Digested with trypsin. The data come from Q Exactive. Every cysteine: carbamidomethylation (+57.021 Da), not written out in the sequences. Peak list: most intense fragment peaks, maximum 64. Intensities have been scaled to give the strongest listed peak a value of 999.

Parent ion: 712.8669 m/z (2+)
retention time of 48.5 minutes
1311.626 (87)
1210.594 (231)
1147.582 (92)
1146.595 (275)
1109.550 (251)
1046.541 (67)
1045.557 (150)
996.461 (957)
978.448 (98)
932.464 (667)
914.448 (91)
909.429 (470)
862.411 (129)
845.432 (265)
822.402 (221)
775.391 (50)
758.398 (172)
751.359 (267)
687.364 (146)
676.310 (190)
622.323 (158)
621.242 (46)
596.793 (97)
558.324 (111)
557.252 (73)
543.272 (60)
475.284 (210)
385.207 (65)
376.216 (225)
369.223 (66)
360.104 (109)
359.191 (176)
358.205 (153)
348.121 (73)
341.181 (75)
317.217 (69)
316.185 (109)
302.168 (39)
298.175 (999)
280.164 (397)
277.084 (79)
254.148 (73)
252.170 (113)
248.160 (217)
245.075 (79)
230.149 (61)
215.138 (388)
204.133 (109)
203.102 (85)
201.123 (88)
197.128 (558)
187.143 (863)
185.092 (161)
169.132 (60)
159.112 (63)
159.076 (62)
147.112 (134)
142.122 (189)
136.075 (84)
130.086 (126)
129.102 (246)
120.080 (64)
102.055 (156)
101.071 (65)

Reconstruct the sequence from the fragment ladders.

The precursor at m/z 712.8669, charge 2+, has a neutral mass of 1423.719 Da.

y ladder, read from the C-terminal end, beginning with water plus a proton (19.018):
y1 147.112: +128.094 = K
y2 248.160: +101.048 = T
y3 376.216: +128.056 = Q
y4 475.284: +99.068 = V
y5 622.323: +147.039 = M(+15.99)
y6 751.359: +129.036 = E
y7 822.402: +71.043 = A
y8 909.429: +87.027 = S
y9 996.461: +87.032 = S
y10 1109.550: +113.089 = L/I
y11 1210.594: +101.044 = T
y12 1311.626: +101.032 = T
What is left from the last y ion to MH+: 113.10 = L/I

b ions: N-terminus first, starting mass one proton (1.007):
b2 215.138: +214.131 = a gap (could be L/I + T, in either order)
b3 316.185: +101.047 = T

Peptide: ITTLSSAEM[Oxidation]VQTK | calculated mass: 1423.723 Da. The mass differences alone cannot distinguish L from I.

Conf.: confident, 99%
Peak identities: 147.112 is y1 +K | 248.160 is y2 +T | 376.216 is y3 +Q | 475.284 is y4 +V | 622.323 is y5 +M[Oxidation] | 751.359 is y6 +E | 822.402 is y7 +A | 909.429 is y8 +S | 996.461 is y9 +S | 1109.550 is y10 +L | 1210.594 is y11 +T | 1311.626 is y12 +T | 215.138 is b2 +IT | 316.185 is b3 +T | 129.102 is y1-H2O | 130.086 is y1-NH3 | 230.149 is y2-H2O | 358.205 is y3-H2O | 359.191 is y3-NH3 | 558.324 is y5-CH4SO | 687.364 is y6-CH4SO | 758.398 is y7-CH4SO | 845.432 is y8-CH4SO | 932.464 is y9-CH4SO | 978.448 is y9-H2O | 1146.595 is y11-CH4SO | 596.793 is y11-H2O^2 | 197.128 is b2-H2O | 298.175 is b3-H2O | 187.143 is a2 | 159.076 is internal-SA | 185.092 is internal-TT-H2O | 201.123 is internal-LS | 203.102 is internal-TT | 277.084 is internal-EM[Oxidation] | 302.168 is internal-TLS | 348.121 is internal-AEM[Oxidation] | 101.071 is imm Q | 102.055 is imm E